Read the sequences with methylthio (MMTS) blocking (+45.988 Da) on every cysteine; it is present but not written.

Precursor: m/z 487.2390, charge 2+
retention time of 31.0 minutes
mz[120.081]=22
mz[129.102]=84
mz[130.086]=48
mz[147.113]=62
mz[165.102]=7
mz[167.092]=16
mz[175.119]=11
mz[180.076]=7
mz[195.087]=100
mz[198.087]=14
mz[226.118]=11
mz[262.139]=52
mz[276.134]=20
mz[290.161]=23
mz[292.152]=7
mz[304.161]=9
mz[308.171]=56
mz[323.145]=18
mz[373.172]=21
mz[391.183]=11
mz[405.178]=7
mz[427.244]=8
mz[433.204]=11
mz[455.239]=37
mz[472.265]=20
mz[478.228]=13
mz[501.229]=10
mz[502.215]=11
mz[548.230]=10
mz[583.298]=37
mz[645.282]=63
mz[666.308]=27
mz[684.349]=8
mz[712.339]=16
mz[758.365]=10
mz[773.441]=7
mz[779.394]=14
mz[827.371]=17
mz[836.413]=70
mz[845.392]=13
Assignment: HGIFQEDK [99%]
Modified residues: none
Error: -3.1 ppm
Share of listed intensity explained: 78%
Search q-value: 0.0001
Species: Marchantia polymorpha
Precursor neutral mass: 972.463 Da
Stretches of unproven order: none
Fragment ions: {"immonium F": 120.081, "y1-18": 129.102, "y1-17": 130.086, "y1": 147.113, "a2": 167.092, "b2": 195.087, "y2": 262.139, "FQ internal": 276.134, "b3-18": 290.161, "b5^2": 292.152, "b3": 308.171, "y3-18": 373.172, "y3": 391.183, "b7-18^2": 405.178, "a4": 427.244, "b4": 455.239, "y4-18": 501.229, "y4-17": 502.215, "b5": 583.298, "y5": 666.308, "a6": 684.349, "b6": 712.339, "y6": 779.394, "b7": 827.371, "y7": 836.413}

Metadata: The specimen is from Marchantia polymorpha. The sample was digested using trypsin. Instrument used: Orbitrap Exploris 480. Fragmentation used: HCD.